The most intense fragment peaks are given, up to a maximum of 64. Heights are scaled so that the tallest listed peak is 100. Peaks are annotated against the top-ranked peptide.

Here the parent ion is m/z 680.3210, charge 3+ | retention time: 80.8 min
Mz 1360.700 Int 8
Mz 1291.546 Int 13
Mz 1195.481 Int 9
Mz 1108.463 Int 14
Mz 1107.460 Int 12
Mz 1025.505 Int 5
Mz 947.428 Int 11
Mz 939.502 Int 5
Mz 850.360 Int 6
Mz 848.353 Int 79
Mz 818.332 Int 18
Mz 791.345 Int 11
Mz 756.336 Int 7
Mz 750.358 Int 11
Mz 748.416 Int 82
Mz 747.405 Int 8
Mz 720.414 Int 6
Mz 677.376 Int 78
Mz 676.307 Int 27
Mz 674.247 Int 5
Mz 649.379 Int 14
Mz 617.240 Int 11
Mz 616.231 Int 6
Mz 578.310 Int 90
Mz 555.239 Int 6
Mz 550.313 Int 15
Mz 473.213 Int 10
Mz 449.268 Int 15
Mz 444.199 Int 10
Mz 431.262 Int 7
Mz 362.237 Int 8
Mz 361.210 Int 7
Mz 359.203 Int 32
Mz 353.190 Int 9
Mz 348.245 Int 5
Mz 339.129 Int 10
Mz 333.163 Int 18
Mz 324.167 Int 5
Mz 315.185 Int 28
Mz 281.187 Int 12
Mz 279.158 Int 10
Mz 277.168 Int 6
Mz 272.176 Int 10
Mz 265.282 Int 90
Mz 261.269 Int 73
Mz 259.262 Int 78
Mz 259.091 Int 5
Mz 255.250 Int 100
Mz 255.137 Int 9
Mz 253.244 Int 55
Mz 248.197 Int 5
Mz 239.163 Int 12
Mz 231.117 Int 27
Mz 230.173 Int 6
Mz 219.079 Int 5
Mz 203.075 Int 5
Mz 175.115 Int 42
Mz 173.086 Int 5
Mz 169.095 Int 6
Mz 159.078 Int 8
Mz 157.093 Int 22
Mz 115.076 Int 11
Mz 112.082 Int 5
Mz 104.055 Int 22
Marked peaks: 272.176 -> y2 +PR, 359.203 -> y3 +S, 676.307 -> y6 +MAD, 791.345 -> y7 +D, 848.353 -> y8 +G, 947.428 -> y9 +V, 1107.460 -> y10 +C(+57.02), 1291.546 -> y12 +PS, 362.237 -> b1 +(+304.21)-G, 449.268 -> b2 +S, 578.310 -> b3 +E, 677.376 -> b4 +V, 748.416 -> b5 +A, 431.262 -> b2-H2O, 550.313 -> a3, 104.055 -> M immonium, 1108.463 -> y10 13C
Candidate sequences:
* (+304.21)-GSEVAPSC(+57.02)VGDMADSPR (99%)
Calculated mass: 2037.9420 Da; Precursor error: -0.4 ppm; Bonds covered: 12 of 16; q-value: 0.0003

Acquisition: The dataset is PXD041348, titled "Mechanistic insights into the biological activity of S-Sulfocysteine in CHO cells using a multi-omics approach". Sample source (organism): Cricetulus griseus. The sample: run type: fraction series; strain: CHO-K1 GS; material: cells; extract: tryptic peptides, high pH reversed-phase fraction; fraction: fraction 1. Digestion: trypsin. Source instrument: timsTOF Pro.